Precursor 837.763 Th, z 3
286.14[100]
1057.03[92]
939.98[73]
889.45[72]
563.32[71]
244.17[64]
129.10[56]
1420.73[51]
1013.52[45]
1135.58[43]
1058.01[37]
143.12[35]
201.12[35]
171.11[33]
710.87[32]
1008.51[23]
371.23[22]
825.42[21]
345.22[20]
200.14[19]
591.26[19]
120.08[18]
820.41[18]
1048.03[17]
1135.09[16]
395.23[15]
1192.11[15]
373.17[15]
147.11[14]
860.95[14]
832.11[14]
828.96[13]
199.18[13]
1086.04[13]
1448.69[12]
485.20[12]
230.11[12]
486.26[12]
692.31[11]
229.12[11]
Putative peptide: GLDISFTGATQPMSAGDRFTITPK
Est. probability: 99%
PTMs: none
Chemical formula: C110H175N29O36S
Calculated mass: 2510.2475 Da
Intensity explained: 67%
Bond coverage: 12 of 23
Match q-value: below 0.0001
Protein match: Flagellar hook-associated protein 1 (DVU_0519, Q72EQ0)
Protein positions: 326-349
Residues whose order the peaks leave open: G1-L2, T10-Q11, P12-I21
Interpreted peaks: immonium F (120.08), y1-H2O+ (129.10), a2+ (143.12), y1+ (147.11), b2+ (171.11), IS internal (201.12), LD internal (229.12), TQ internal (230.11), y2+ (244.17), b3+ (286.14), y3+ (345.22), b5+ (486.26), y13++ (710.87), y15++ (825.42), y16++ (860.95), y17++ (889.45), y18++ (939.98), y19++ (1013.52), y20-H2O++ (1048.03), y20++ (1057.03), y13+ (1420.73)

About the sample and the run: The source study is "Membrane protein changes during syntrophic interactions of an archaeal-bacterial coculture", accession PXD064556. Organisms in this study: Nitratidesulfovibrio vulgaris str. Hildenborough and Methanococcus maripaludis S2. Sample conditions: material: whole cells; medium: CCMA medium, anaerobic, 37 °C; time: stationary phase. Digest: trypsin. Instrument = Orbitrap Exploris 480; fragmentation = HCD.